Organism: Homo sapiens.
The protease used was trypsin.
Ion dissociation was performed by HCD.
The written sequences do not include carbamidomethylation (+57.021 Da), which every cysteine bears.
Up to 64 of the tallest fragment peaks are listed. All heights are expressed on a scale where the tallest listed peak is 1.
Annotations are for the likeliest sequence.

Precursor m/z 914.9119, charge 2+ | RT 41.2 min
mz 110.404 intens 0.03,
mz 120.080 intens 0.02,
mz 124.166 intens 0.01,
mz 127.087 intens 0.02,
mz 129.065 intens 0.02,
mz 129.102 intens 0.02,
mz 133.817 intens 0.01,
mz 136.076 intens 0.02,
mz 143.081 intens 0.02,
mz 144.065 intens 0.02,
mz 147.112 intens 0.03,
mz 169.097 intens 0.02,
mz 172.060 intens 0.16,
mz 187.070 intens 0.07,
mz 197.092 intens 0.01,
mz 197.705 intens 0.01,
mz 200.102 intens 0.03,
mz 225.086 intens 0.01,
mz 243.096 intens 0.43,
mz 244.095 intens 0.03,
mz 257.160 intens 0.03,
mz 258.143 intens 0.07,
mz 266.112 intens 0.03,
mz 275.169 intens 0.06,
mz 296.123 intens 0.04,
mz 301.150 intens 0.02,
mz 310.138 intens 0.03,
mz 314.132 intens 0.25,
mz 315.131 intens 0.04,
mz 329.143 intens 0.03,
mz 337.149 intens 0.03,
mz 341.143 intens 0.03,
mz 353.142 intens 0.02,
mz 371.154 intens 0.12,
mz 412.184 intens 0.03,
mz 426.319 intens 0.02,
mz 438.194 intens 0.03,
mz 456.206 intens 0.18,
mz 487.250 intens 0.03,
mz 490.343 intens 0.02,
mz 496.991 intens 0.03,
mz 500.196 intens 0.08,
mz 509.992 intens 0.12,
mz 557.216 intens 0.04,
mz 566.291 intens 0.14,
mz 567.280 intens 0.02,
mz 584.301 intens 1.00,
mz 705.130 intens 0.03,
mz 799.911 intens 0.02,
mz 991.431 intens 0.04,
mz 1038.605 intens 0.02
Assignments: 147.11 is y1, 275.17 is y2, 487.25 is y4, 584.30 is y5, 991.43 is y8, 172.06 is b1, 243.10 is b2, 314.13 is b3, 371.15 is b4, 500.20 is b5, 557.22 is b6, 129.10 is y1-18, 257.16 is y2-18, 258.14 is y2-17, 566.29 is y5-18, 567.28 is y5-17, 225.09 is b2-18, 296.12 is b3-18, 353.14 is b4-18, 144.07 is a1, 129.07 is int. AG, 143.08 is int. AA, 169.10 is int. PA, 187.07 is int. GE, 200.10 is int. AAG, 310.14 is int. DPP, 315.13 is int. AGEG, 329.14 is int. AAGE, 341.14 is int. PDQ, 438.19 is int. PPDQ, 136.08 is imm. Y
Assignment: [Acetyl]-EAAGEGPALYEDPPDQK
How sure: very high
Modified residues: acetylation on the N-terminus; Mass error: -3.8 ppm; Bonds covered: 11 of 16; Protein match: DNA repair nuclease/redox regulator APEX1 (APEX1, P27695); Species: Homo sapiens; Order taken from the database: P7-L9, Y10-D12, P14-D15